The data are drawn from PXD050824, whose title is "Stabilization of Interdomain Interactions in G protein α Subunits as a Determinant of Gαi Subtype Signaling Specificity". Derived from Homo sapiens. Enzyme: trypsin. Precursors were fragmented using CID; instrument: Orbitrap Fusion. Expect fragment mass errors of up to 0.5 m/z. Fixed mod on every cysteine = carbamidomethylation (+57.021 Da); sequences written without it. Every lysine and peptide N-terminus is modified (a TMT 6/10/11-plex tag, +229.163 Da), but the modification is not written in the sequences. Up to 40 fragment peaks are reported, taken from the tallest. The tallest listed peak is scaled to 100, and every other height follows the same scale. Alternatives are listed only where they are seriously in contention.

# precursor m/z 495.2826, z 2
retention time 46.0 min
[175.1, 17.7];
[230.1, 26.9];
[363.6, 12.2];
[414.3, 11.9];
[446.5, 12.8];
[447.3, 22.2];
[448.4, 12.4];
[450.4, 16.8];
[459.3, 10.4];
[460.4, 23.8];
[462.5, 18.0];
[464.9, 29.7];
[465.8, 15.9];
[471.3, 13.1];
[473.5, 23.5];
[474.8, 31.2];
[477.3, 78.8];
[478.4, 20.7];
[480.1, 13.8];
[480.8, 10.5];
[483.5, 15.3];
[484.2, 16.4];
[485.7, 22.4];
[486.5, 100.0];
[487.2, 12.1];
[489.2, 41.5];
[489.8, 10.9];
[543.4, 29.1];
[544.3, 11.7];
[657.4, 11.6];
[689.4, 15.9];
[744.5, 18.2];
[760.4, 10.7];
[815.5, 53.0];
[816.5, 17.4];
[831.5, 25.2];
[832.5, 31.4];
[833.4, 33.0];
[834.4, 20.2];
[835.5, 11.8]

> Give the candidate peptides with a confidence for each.
#1 AIENSAR - 0.98

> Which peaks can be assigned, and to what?
175.1 y1
414.3 b2
447.3 y4
486.5 precursor-18^2
543.4 b3
544.3 b3 13C
657.4 b4
689.4 y6
744.5 b5
815.5 b6
816.5 b6 13C

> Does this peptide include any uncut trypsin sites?
None.

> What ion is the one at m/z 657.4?
m/z 657.4 corresponds to b4, i.e. the first 4 residues (AIEN), charge 1+.